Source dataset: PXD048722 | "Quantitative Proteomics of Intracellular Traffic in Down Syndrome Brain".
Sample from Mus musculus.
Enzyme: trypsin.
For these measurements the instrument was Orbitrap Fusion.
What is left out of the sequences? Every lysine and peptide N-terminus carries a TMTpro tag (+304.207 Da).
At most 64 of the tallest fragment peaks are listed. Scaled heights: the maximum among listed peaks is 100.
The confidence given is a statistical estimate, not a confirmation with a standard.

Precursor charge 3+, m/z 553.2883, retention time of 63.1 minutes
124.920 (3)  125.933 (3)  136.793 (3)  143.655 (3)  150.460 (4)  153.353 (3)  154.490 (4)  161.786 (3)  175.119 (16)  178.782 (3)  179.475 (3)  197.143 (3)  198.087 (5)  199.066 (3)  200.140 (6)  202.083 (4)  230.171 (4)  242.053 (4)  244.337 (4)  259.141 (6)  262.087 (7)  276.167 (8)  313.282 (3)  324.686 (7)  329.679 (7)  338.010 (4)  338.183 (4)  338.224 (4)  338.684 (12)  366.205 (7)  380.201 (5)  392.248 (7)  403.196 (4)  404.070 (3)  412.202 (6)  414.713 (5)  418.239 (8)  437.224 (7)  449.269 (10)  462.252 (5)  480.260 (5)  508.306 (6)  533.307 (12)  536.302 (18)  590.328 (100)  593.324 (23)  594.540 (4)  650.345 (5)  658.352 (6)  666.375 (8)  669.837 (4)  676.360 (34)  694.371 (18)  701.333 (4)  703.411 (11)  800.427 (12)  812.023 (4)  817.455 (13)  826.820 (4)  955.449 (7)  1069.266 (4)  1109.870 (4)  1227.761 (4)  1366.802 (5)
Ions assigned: 175.119 y1, 276.167 y2, 533.307 y5, 590.328 y6, 703.411 y7, 817.455 y8, 392.248 b1, 449.269 b2, 536.302 b3, 593.324 b4, 694.371 b5, 955.449 b7, 259.141 y2-NH3, 800.427 y8-NH3, 676.360 b5-H2O, 508.306 a3, 666.375 a5, 202.083 GSG internal, 262.087 M(ox)N internal
What it could be:
* SGSGTM(ox)NLGGSLTR - 0.99
Formula: C60[13C]7H117N19[15N]2O25S; Backbone bonds with an ion: 11 of 13; Source protein: F-actin-capping protein subunit beta (Capzb, P47757); Taxon: Mus musculus; Observed mass: 1656.843 Da; Residues whose order the peaks leave open: G10-L12